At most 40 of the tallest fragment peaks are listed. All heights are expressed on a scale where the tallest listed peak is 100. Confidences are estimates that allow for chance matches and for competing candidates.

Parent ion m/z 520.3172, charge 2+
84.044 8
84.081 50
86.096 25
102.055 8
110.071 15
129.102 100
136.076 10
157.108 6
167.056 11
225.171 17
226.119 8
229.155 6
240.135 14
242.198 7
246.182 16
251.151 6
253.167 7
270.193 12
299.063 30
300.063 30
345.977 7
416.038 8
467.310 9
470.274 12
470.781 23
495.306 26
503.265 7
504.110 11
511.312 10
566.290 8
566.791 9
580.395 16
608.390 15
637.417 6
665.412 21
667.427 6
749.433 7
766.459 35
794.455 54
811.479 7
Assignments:
| m/z | ion |
|---|---|
| 246.182 | y2 +KV |
| 270.193 | b2 +RL |
| 495.306 | b4 +PQ |
| 608.390 | b5 +L |
| 665.412 | b6 +G |
| 794.455 | b7 +E |
| 229.155 | y2-NH3 |
| 253.167 | b2-NH3 |
| 242.198 | a2 |
| 467.310 | a4 |
| 580.395 | a5 |
| 637.417 | a6 |
| 766.459 | a7 |
| 511.312 | p-H2O++ |
| 84.044 | imm. E-H2O |
| 84.081 | imm. K-NH3 |
| 86.096 | imm. L/I |
| 102.055 | imm. E |
ID: RLPQLGEKV [0.99]
Modifications: none | Elemental formula: C46H82N14O13 | Precursor error: +1.2 ppm | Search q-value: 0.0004 | Source protein: Cell cycle and apoptosis regulator protein 2 (CCAR2, Q8N163) | Protein's organism: Homo sapiens

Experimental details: This one is from Homo sapiens. Sample conditions: run type: fraction series; strain: SK-N-MC expressing HLA-A*02:01; material: cells; health: Ewing sarcoma; treatment: interferon gamma; dose: 100 IU/mL; time: 24 h; extract: HLA class I peptides (bb7.2 immunoprecipitation); fraction: 7. Proteolytic digestion was not part of the sample preparation. The measurements used Orbitrap Fusion as the mass spectrometer and HCD for fragmentation.